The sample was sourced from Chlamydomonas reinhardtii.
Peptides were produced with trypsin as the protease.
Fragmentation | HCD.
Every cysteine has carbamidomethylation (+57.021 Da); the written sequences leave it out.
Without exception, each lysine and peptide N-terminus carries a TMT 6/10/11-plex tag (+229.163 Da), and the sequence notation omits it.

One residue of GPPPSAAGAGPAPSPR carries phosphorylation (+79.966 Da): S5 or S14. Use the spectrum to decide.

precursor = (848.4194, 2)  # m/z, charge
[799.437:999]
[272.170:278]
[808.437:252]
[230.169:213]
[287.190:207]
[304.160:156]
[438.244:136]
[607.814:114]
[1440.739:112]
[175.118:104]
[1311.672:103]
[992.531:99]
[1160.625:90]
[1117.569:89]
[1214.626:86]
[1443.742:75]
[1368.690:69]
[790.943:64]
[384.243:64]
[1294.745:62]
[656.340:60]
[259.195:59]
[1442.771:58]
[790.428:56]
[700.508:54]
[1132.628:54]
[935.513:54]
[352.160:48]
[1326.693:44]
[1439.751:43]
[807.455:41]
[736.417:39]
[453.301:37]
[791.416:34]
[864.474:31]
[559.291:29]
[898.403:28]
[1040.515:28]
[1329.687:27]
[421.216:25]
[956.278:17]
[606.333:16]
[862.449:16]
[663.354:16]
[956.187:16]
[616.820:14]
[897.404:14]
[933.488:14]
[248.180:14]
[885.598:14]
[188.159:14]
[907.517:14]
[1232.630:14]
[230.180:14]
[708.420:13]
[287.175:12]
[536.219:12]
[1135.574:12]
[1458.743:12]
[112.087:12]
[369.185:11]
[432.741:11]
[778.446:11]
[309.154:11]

Fits S14, not S5: b9 at 935.513, b10 at 992.531 and b12 at 1160.625. GPPPSAAGAGPAPS[Phospho]PR, modified at S14.

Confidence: 0.90
Peak labels:
ion	m/z
immonium R-NH3	112.087
y1	175.118
tag ion	230.169
a1	259.195
y2	272.170
b1	287.190
b2	384.243
y4-H3PO4	438.244
a3	453.301
y4	536.219
y13-H3PO4²⁺	559.291
y6-H3PO4	606.333
y14-H3PO4²⁺	607.814
y15-H3PO4²⁺	656.340
y7-H3PO4	663.354
a6	708.420
b6	736.417
y9-H3PO4	791.416
precursor-H3PO4²⁺	799.437
b7	807.455
y10-H3PO4	862.449
b8	864.474
a9	907.517
y11-H3PO4	933.488
b9	935.513
b10	992.531
y13-H3PO4	1117.569
a12	1132.628
b12	1160.625
y14-H3PO4	1214.626
y15-H3PO4	1311.672
b14-H3PO4	1326.693